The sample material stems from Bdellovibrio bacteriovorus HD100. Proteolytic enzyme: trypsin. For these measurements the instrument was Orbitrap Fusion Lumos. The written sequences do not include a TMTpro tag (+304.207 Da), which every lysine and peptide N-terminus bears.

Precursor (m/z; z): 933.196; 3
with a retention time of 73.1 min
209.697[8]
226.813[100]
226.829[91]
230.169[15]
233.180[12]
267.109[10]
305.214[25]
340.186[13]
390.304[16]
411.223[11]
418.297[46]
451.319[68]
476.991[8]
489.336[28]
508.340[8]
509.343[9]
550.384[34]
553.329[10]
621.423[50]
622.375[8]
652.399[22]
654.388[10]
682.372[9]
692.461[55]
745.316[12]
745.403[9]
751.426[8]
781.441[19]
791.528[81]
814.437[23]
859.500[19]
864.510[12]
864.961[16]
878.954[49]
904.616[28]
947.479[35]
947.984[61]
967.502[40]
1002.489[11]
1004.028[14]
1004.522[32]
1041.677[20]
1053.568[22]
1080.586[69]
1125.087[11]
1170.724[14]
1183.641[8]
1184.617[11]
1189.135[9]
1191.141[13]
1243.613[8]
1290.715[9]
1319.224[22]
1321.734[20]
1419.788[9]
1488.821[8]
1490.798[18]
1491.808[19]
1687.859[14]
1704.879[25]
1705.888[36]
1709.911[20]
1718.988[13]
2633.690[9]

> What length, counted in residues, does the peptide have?
It contains 20 residues.

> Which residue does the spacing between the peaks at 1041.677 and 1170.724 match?
The residue matching the gap of 129.047 is glutamate (E), residue mass 129.043.

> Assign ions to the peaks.
internal-HE: 267.109
cleaved tag: 305.214
internal-PLE: 340.186
a1: 390.304
internal-PLEA: 411.223
b1: 418.297
y1: 451.319
b2: 489.336
y2: 550.384
y3: 621.423
b3: 652.399
y9 2+: 654.388
y4: 692.461
b4: 781.441
y5: 791.528
b12 2+: 814.437
y13 2+: 859.500
b13 2+: 878.954
y6: 904.616
b14 2+: 947.479
b14 2+ isotope: 947.984
b6: 967.502
b15 2+: 1004.028
b15 2+ isotope: 1004.522
y7: 1041.677
b16 2+: 1053.568
b7: 1080.586
y8: 1170.724
b9: 1290.715
b10: 1419.788
b11: 1490.798
b11 isotope: 1491.808

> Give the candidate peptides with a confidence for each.
- IAYEEGLPLEAHEHIVAAVK (0.99)

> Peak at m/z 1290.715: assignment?
m/z 1290.715 is assigned as b9, that is, the first 9 residues (IAYEEGLPL), charge 1+.